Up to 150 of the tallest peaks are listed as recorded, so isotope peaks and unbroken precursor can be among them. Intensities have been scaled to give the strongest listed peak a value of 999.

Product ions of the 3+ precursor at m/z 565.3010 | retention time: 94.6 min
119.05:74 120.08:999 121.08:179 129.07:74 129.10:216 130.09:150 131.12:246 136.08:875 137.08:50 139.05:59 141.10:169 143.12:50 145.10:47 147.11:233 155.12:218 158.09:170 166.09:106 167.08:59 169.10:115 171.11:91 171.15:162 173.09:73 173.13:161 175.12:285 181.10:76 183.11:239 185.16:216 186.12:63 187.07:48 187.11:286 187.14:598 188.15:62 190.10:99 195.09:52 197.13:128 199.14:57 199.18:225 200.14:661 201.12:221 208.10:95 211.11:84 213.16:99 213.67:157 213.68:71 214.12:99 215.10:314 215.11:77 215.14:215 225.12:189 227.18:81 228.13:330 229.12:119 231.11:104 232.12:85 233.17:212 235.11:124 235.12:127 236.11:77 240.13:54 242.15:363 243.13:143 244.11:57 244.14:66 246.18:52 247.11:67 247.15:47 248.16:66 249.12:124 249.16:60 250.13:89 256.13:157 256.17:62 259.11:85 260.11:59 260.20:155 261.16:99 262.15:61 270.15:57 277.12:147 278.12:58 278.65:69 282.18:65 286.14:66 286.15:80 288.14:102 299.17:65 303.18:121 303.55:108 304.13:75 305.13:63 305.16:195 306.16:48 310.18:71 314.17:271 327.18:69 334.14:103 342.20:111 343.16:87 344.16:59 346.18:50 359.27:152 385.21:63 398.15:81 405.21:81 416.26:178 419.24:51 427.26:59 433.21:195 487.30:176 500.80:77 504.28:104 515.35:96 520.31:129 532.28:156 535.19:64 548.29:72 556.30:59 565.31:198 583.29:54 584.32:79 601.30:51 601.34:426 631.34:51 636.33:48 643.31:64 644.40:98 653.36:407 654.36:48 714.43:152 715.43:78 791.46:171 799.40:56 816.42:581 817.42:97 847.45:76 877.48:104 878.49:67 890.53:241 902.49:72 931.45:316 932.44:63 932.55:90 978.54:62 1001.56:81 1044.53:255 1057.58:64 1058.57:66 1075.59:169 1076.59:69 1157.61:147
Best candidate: TLTATMPTYLNALAGR [99%]
Mods: none; Chemical formula: C74H124N20O23S; Theoretical neutral mass: 1692.8869 Da; Precursor mass error: -3.4 ppm; Explained intensity: 24%; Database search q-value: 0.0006; From protein: Protein translocase subunit SecA 1 (secA1, Q99VM2); Position in protein: 113-128; Organism: Staphylococcus aureus; Order not shown by the fragments: T1-L2, T3-M6, A14-G15
Marked peaks:
* 136.08 = imm(Y)
* 137.08 = imm(Y) 13C
* 158.09 = y1-NH3
* 175.12 = y1
* 187.14 = a2
* 188.15 = a2 13C
* 197.13 = b2-H2O
* 215.11 = y2-NH3
* 215.14 = b2
* 242.15 = internal-LAG
* 256.17 = internal-ALA
* 286.15 = y3-NH3
* 299.17 = internal-LNA
* 303.18 = y3
* 416.26 = y4
* 487.30 = y5
* 584.32 = y6-NH3
* 601.30 = b6-H2O
* 601.34 = y6
* 714.43 = y7
* 715.43 = y7 13C
* 799.40 = b8-H2O
* 847.45 = precursor(2+)
* 877.48 = y8
* 878.49 = y8 13C
* 978.54 = y9
* 1057.58 = y10-H2O
* 1058.57 = y10-NH3
* 1075.59 = y10
* 1076.59 = y10 13C

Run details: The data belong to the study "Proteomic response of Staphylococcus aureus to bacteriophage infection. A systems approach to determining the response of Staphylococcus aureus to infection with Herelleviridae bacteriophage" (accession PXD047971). This sample is of Staphylococcus aureus origin. Experimental condition: strain: SA191REV (sequence type 239); material: cells; medium: LB. Proteins were digested with trypsin. MS used: Q Exactive HF.